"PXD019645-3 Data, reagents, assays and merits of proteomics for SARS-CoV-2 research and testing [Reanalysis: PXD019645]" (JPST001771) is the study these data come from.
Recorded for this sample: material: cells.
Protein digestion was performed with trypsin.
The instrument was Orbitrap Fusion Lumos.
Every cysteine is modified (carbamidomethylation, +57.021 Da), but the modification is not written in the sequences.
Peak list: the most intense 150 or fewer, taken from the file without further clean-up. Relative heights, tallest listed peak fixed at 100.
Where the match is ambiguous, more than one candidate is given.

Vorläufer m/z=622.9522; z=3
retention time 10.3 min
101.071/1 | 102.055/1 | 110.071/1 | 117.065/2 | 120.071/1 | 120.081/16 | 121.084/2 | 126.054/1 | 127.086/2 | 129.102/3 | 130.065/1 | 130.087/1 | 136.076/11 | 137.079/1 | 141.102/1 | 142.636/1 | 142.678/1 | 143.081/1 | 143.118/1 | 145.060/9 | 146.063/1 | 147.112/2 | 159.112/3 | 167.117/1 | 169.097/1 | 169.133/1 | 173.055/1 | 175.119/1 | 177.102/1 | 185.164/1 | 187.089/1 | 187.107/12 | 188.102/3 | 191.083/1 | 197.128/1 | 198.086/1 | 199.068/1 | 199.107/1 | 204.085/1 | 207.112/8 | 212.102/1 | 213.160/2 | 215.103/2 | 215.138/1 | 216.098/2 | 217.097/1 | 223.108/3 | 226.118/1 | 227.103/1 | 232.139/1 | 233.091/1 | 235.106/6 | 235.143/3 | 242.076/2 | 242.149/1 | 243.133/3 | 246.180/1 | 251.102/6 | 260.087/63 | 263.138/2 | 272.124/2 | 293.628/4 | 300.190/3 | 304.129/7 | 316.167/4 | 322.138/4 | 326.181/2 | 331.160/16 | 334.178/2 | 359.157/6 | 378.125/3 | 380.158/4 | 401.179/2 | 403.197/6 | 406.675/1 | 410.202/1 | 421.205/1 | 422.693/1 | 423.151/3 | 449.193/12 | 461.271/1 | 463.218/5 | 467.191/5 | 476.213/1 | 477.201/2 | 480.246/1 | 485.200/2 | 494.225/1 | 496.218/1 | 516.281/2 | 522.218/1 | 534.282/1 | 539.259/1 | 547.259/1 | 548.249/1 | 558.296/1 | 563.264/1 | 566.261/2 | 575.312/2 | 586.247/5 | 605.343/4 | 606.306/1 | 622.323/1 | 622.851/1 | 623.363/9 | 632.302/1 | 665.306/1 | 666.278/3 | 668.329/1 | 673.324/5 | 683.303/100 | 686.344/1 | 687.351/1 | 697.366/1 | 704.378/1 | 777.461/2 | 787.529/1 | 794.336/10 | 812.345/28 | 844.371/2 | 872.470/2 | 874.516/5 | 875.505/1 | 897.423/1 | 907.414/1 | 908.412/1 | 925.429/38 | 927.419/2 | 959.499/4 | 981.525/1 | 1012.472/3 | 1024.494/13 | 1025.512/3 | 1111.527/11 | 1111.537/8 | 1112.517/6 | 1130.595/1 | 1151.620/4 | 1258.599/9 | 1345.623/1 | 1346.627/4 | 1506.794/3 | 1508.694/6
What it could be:
* SGDVYSFSVLEPHGCGR - 0.99
Bond coverage: 14 of 16; Observed mass: 1865.835 Da; Order taken from the database: S1-G2, G14-C15
Ions assigned: 102.055 = imm. E; 110.071 = imm. H; 117.065 = a2; 120.081 = imm. F; 121.084 = imm. F 13C; 136.076 = imm. Y; 137.079 = imm. Y 13C; 145.060 = b2; 146.063 = b2 13C; 159.112 = SV-CO internal; 169.097 = SV-H2O internal; 173.055 = GD internal; 175.119 = y1; 185.164 = VL-CO internal; 187.107 = SV internal; 199.107 = EP-CO internal; 207.112 = SF-CO internal; 213.160 = VL internal; 215.103 = DV internal; 215.138 = LE-CO internal; 217.097 = SF-H2O internal; 223.108 = YS-CO internal; 227.103 = EP internal; 232.139 = y2; 233.091 = YS-H2O internal; 235.106 = SF internal; 235.143 = VY-CO internal; 242.076 = b3-H2O; 243.133 = LE internal; 251.102 = YS internal; 260.087 = b3; 263.138 = VY internal; 272.124 = GDV internal; 293.628 = y5 2+; 300.190 = SVL internal; 304.129 = SFS-H2O internal; 316.167 = FSV-H2O internal; 322.138 = SFS internal; 331.160 = a4; 334.178 = FSV internal; 359.157 = b4; 406.675 = y7 2+; 421.205 = SFSV internal; 449.193 = y4; 463.218 = y8 2+; 485.200 = YSFS internal; 494.225 = a5; 522.218 = b5; 547.259 = y10-H2O 2+; 586.247 = y5; 666.278 = y6-NH3; 673.324 = y12 2+; 683.303 = y6; 794.336 = y7-H2O; 812.345 = y7; 907.414 = y8-H2O; 908.412 = y8-NH3; 925.429 = y8; 1024.494 = y9; 1111.527 = y10; 1258.599 = y11; 1345.623 = y12; 1508.694 = y13